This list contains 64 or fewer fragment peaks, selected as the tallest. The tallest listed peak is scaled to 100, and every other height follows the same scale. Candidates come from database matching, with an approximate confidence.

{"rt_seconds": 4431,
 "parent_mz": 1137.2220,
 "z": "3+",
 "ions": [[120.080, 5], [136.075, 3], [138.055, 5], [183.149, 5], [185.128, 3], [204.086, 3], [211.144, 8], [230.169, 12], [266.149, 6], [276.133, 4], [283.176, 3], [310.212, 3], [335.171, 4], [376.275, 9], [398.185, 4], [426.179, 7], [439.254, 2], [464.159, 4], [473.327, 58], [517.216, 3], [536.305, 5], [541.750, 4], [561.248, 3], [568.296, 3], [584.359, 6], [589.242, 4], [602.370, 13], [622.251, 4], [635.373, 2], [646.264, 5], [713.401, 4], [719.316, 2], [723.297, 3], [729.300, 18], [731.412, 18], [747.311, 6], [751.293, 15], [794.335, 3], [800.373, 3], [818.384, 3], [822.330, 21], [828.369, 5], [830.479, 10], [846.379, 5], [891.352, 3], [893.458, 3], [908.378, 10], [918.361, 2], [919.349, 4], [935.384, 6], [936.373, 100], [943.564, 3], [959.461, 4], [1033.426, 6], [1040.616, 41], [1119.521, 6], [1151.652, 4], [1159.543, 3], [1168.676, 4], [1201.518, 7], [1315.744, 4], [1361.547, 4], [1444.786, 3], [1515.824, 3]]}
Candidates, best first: none found
Observed mass: 3408.644 Da

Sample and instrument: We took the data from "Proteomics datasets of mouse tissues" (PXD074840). Material from Mus musculus was analysed. Recorded for this sample: strain: C57BL/6N; sex: male and female mixed in TMT set. The digesting enzyme was trypsin. Instrument: Orbitrap Exploris 240, HCD.